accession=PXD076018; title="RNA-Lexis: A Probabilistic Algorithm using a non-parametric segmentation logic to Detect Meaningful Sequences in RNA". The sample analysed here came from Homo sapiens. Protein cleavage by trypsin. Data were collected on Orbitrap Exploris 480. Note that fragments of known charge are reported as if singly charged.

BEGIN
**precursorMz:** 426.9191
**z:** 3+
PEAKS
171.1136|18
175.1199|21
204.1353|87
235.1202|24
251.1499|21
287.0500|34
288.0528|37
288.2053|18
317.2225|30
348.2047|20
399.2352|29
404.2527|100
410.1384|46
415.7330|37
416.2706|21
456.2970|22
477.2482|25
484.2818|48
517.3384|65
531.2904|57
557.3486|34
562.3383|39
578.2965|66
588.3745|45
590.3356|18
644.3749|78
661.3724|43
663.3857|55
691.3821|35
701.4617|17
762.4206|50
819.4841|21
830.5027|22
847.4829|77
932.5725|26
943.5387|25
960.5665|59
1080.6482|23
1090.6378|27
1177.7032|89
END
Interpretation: none found
Observed mass: 1277.735 Da